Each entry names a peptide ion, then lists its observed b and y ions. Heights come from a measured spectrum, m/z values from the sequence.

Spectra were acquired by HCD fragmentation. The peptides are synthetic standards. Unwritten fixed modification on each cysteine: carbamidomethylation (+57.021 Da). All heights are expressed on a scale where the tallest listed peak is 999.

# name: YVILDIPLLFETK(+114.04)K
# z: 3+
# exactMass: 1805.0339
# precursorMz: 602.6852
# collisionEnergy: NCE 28
#1 766.409 : 999 <y5>
#2 1089.630 : 989 <y8>
#3 263.139 : 779 <b2>
#4 545.319 : 539 <y8^2>
#5 717.418 : 500 <b6>
#6 619.341 : 430 <y4>
#7 772.458 : 420 <y12^2>
#8 879.493 : 410 <y6>
#9 715.916 : 290 <y11^2>
#10 490.298 : 220 <y3>
#11 927.555 : 220 <b8>
#12 604.334 : 190 <b5>
#13 601.861 : 180 <y9^2>
#14 376.223 : 160 <b3>
#15 383.708 : 150 <y5^2>
#16 1317.741 : 140 <y10>
#17 814.471 : 130 <b7>
#18 992.578 : 130 <y7>
#19 659.374 : 100 <y10^2>
#20 1040.639 : 80 <b9>
#21 440.250 : 60 <y6^2>
//

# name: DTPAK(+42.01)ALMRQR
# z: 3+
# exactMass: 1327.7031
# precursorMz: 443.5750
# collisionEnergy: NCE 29
#1 556.821 : 999 <y9^2>
#2 508.295 : 360 <y8^2>
#3 472.777 : 130 <y7^2>
#4 217.082 : 70 <b2>
#5 387.724 : 40 <y6^2>
#6 175.119 : 20 <y1>
#7 352.205 : 10 <y5^2>
#8 590.319 : 10 <y4>
//

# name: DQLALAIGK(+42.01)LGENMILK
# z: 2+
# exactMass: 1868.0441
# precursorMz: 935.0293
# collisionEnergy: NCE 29
#1 1144.639 : 999 <y10>
#2 1257.724 : 509 <y11>
#3 1328.761 : 470 <y12>
#4 428.214 : 450 <b4>
#5 244.093 : 440 <b2>
#6 612.335 : 430 <b6>
#7 357.177 : 420 <b3>
#8 804.428 : 380 <y7>
#9 917.512 : 280 <y8>
#10 541.298 : 190 <b5>
#11 1441.845 : 180 <y13>
#12 1087.618 : 170 <y9>
#13 725.419 : 130 <b7>
#14 147.113 : 120 <y1>
#15 260.197 : 110 <y2>
#16 618.364 : 90 <y5>
#17 1512.882 : 90 <y14>
#18 805.435 : 70 <b15^2>
#19 952.546 : 70 <b9>
#20 373.281 : 30 <y3>
#21 504.321 : 30 <y4>
#22 747.407 : 30 <y6>
#23 782.441 : 20 <b8>
//

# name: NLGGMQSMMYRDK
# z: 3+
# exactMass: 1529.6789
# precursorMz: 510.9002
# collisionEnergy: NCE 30
#1 652.283 : 999 <y11^2>
#2 930.417 : 410 <y7>
#3 712.345 : 300 <y5>
#4 843.385 : 180 <y6>
#5 581.304 : 170 <y4>
#6 228.134 : 140 <b2>
#7 623.773 : 130 <y10^2>
#8 529.742 : 110 <y8^2>
#9 1058.476 : 100 <y8>
#10 708.825 : 90 <y12^2>
#11 147.113 : 70 <y1>
#12 595.262 : 70 <y9^2>
#13 418.241 : 60 <y3>
#14 465.712 : 60 <y7^2>
#15 262.140 : 40 <y2>
#16 356.676 : 20 <y5^2>
#17 422.196 : 20 <y6^2>
//

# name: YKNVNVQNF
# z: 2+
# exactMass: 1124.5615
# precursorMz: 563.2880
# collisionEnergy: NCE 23
#1 280.129 : 999 <y2>
#2 846.447 : 999 <b7>
#3 166.086 : 879 <y1>
#4 718.388 : 839 <b6>
#5 408.188 : 609 <y3>
#6 960.490 : 589 <b8>
#7 505.277 : 579 <b4>
#8 480.749 : 539 <b8^2>
#9 619.320 : 430 <b5>
#10 292.166 : 340 <b2>
#11 621.299 : 300 <y5>
#12 507.256 : 250 <y4>
#13 834.410 : 180 <y7>
#14 423.727 : 130 <b7^2>
#15 359.698 : 70 <b6^2>
#16 406.208 : 70 <b3>
//

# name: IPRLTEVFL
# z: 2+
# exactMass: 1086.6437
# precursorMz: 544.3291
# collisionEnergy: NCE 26
#1 809.488 : 999 <b7>
#2 279.170 : 490 <y2>
#3 956.556 : 340 <b8>
#4 710.420 : 230 <b6>
#5 132.102 : 150 <y1>
#6 405.248 : 100 <b7^2>
#7 478.782 : 80 <b8^2>
#8 974.567 : 50 <y8>
#9 355.713 : 30 <b6^2>
#10 487.787 : 20 <y8^2>
#11 581.377 : 20 <b5>
#12 378.239 : 10 <y3>
#13 877.514 : 10 <y7>
//

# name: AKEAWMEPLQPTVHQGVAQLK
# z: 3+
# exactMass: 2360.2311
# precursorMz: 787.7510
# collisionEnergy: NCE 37
#1 1177.669 : 999 <y11>
#2 200.139 : 619 <b2>
#3 880.500 : 519 <y8>
#4 329.182 : 480 <b3>
#5 615.382 : 460 <y6>
#6 147.113 : 370 <y1>
#7 260.197 : 300 <y2>
#8 846.381 : 290 <b7>
#9 743.441 : 270 <y7>
#10 400.219 : 250 <b4>
#11 459.293 : 250 <y4>
#12 589.338 : 220 <y11^2>
#13 440.754 : 190 <y8^2>
#14 586.298 : 170 <b5>
#15 717.339 : 170 <b6>
#16 979.568 : 170 <y9>
#17 1515.864 : 140 <y14>
#18 1080.616 : 120 <y10>
#19 1056.518 : 110 <b9>
#20 758.436 : 80 <y14^2>
#21 902.446 : 70 <b16^2>
#22 372.224 : 50 <y7^2>
#23 388.255 : 50 <y3>
#24 472.221 : 50 <b8^2>
#25 1184.577 : 50 <b10>
#26 540.812 : 40 <y10^2>
//

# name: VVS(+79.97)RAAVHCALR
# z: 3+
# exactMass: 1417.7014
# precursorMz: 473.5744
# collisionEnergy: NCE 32
#1 519.271 : 999 <y4>
#2 328.668 : 440 <y5^2>
#3 656.330 : 290 <y5>
#4 359.240 : 240 <y3>
#5 175.119 : 170 <y1>
#6 288.203 : 40 <y2>
#7 378.203 : 40 <y6^2>
#8 664.318 : 40 <b6>
#9 755.398 : 30 <y6>
#10 763.386 : 30 <b7>
#11 449.240 : 20 <y8^2>
#12 527.290 : 20 <y9^2>
#13 199.144 : 10 <b2>
#14 260.139 : 10 <y4^2>
#15 413.721 : 10 <y7^2>
#16 593.281 : 10 <b5>
#17 826.435 : 10 <y7>
#18 897.472 : 10 <y8>
//

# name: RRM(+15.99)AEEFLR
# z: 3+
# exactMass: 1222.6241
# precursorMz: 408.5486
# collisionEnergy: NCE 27
#1 564.314 : 999 <y4>
#2 175.119 : 909 <y1>
#3 435.271 : 879 <y3>
#4 468.721 : 639 <b7^2>
#5 395.187 : 539 <b6^2>
#6 525.263 : 539 <b8^2>
#7 764.394 : 460 <y6>
#8 534.269 : 310 <y8^2>
#9 693.357 : 280 <y5>
#10 288.203 : 270 <y2>
#11 330.666 : 180 <b5^2>
#12 157.108 : 150 <b2^2>
#13 230.626 : 100 <b3^2>
#14 218.139 : 90 <y3^2>
#15 531.282 : 70 <b4>
#16 313.210 : 60 <b2>
//

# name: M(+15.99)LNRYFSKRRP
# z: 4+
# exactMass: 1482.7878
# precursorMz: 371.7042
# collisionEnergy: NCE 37
#1 408.563 : 999 <y9^3>
#2 395.738 : 599 <y6^2>
#3 477.269 : 549 <y7^2>
#4 322.204 : 470 <y5^2>
#5 446.258 : 400 <y10^3>
#6 116.071 : 220 <y1>
#7 370.549 : 210 <y8^3>
#8 272.172 : 190 <y2>
#9 278.688 : 100 <y4^2>
#10 214.640 : 20 <y3^2>
#11 261.127 : 10 <b2>
#12 375.170 : 10 <b3>
//

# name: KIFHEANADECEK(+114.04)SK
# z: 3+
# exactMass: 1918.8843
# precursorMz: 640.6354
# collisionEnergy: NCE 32
#1 765.356 : 999 <y5>
#2 1009.425 : 769 <y7>
#3 894.399 : 689 <y6>
#4 513.754 : 589 <b9^2>
#5 605.325 : 559 <y4>
#6 476.283 : 509 <y3>
#7 420.722 : 380 <b7^2>
#8 456.240 : 360 <b8^2>
#9 1026.500 : 330 <b9>
#10 526.314 : 320 <b4>
#11 1080.463 : 300 <y8>
#12 234.145 : 280 <y2>
#13 578.275 : 240 <b10^2>
#14 726.393 : 230 <b6>
#15 896.402 : 220 <y14^2>
#16 839.860 : 210 <y13^2>
#17 1155.543 : 210 <b10>
#18 383.182 : 190 <y5^2>
#19 911.473 : 190 <b8>
#20 1194.505 : 170 <y9>
#21 363.700 : 160 <b6^2>
#22 655.356 : 160 <b5>
#23 328.182 : 130 <b5^2>
#24 147.113 : 120 <y1>
#25 658.290 : 90 <b11^2>
#26 1265.543 : 90 <y10>
#27 633.275 : 80 <y10^2>
#28 1394.585 : 80 <y11>
#29 843.881 : 70 <b13^2>
#30 242.186 : 50 <b2>
//

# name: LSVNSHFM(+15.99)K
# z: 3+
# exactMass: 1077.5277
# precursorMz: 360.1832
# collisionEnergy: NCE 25
#1 483.229 : 999 <y8^2>
#2 779.350 : 569 <y6>
#3 390.179 : 460 <y6^2>
#4 439.713 : 400 <y7^2>
#5 441.217 : 240 <y3>
#6 665.308 : 220 <y5>
#7 578.276 : 140 <y4>
#8 201.123 : 130 <b2>
#9 147.113 : 110 <y1>
#10 294.148 : 100 <y2>
#11 333.157 : 50 <y5^2>
#12 289.641 : 40 <y4^2>
#13 221.112 : 30 <y3^2>
//

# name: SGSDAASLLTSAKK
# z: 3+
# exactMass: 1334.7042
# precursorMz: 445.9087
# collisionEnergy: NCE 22
#1 596.333 : 999 <y12^2>
#2 624.843 : 639 <y13^2>
#3 552.817 : 310 <y11^2>
#4 534.325 : 280 <y5>
#5 145.061 : 270 <b2>
#6 495.303 : 220 <y10^2>
#7 647.409 : 170 <y6>
#8 459.785 : 120 <y9^2>
#9 847.525 : 100 <y8>
#10 433.277 : 90 <y4>
#11 232.093 : 70 <b3>
#12 324.208 : 70 <y6^2>
#13 424.266 : 60 <y8^2>
#14 689.310 : 50 <b8>
#15 760.493 : 50 <y7>
#16 267.666 : 40 <y5^2>
#17 147.113 : 30 <y1>
#18 347.120 : 30 <b4>
#19 576.226 : 30 <b7>
#20 918.562 : 30 <y9>
#21 418.157 : 20 <b5>
#22 489.194 : 20 <b6>
#23 346.245 : 10 <y3>
//

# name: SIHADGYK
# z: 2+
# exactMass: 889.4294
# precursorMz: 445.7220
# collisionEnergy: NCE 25
#1 345.664 : 999 <y6^2>
#2 690.321 : 450 <y6>
#3 553.262 : 230 <y5>
#4 147.113 : 100 <y1>
#5 338.182 : 100 <b3>
#6 367.198 : 100 <y3>
#7 201.123 : 90 <b2>
#8 402.206 : 70 <y7^2>
#9 744.331 : 60 <b7>
#10 482.225 : 50 <y4>
#11 524.246 : 50 <b5>
#12 581.268 : 40 <b6>
#13 409.219 : 20 <b4>
//